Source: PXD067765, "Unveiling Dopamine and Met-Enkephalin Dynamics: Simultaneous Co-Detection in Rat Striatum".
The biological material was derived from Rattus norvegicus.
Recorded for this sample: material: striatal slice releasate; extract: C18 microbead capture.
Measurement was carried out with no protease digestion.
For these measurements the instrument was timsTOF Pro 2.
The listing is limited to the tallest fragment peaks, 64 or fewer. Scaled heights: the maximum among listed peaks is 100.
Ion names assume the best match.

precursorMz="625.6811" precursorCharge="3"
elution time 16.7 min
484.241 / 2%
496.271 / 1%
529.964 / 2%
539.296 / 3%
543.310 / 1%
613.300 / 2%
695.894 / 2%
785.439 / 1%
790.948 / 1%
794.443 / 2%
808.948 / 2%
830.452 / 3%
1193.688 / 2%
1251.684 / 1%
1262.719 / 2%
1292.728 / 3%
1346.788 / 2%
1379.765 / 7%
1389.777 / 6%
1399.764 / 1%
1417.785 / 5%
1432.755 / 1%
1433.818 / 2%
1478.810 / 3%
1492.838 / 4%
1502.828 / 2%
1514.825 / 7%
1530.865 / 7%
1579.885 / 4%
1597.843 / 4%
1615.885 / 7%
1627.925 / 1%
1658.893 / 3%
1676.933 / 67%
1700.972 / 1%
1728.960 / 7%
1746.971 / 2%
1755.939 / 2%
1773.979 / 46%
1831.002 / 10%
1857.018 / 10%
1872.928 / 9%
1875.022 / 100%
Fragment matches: [(484.241, "y(4)"), (496.271, "b(5)"), (613.300, "y(5)"), (830.452, "y(15)-NH3++"), (1251.684, "y(11)"), (1262.719, "b(12)"), (1379.765, "y(12)"), (1478.810, "b(14)"), (1492.838, "y(13)"), (1579.885, "y(14)"), (1597.843, "b(15)-H2O"), (1615.885, "b(15)"), (1658.893, "y(15)-H2O"), (1676.933, "y(15)"), (1700.972, "a(16)"), (1728.960, "b(16)"), (1755.939, "y(16)-H2O"), (1773.979, "y(16)"), (1875.022, "precursor")]
Call: TPPSLKAVQRIAESHLQ
ID confidence: 0.99
Also possible: none found
Elemental formula: C82H139N25O25 | Precursor error: -8.5 ppm | Bond coverage: 11 of 16 | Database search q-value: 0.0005 | Species: Rattus norvegicus